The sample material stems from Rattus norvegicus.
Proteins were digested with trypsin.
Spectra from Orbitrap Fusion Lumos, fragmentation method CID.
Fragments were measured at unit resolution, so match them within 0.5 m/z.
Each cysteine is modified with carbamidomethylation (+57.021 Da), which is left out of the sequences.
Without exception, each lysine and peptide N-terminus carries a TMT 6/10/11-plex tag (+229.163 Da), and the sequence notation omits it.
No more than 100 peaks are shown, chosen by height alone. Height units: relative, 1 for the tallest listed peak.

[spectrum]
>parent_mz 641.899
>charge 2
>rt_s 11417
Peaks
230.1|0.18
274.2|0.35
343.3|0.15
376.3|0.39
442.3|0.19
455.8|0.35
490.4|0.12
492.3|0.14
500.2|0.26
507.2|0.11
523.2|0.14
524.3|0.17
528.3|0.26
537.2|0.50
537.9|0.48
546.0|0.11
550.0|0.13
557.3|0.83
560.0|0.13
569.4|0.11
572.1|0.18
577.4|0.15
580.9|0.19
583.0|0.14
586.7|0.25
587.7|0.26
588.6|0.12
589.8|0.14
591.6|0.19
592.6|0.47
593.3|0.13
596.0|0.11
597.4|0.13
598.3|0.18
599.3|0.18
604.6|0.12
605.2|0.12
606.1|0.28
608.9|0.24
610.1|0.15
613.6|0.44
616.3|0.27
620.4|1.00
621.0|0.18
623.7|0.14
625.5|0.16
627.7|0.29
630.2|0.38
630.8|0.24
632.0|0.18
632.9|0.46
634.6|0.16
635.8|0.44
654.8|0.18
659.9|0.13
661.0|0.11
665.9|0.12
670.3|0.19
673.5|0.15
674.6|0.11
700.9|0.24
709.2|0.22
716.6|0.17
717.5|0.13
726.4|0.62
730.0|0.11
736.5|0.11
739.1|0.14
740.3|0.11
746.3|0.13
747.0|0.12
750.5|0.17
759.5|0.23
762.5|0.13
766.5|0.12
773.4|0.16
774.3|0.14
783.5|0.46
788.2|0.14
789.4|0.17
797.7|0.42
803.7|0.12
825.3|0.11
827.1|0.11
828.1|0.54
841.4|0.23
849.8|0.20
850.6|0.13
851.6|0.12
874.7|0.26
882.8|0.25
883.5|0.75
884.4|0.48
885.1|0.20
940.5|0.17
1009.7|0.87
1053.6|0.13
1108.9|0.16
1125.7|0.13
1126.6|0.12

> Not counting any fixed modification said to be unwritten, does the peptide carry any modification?
Nope.

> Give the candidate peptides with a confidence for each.
LVDILPEVR
Confidence in the match: 99%

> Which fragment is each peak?
274.2 (y2); 343.3 (b1); 442.3 (b2); 500.2 (y4); 557.3 (b3); 632.9 (precursor-18^2); 726.4 (y6); 783.5 (b5); 841.4 (y7); 940.5 (y8); 1009.7 (b7)

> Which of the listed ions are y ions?
y2, y4, y6, y7 and y8.

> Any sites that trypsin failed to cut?
None.

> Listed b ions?
b1, b2, b3, b5 and b7.

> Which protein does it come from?
Carbonic anhydrase 5A, mitochondrial (Ca5a, P43165), residues 195 to 203.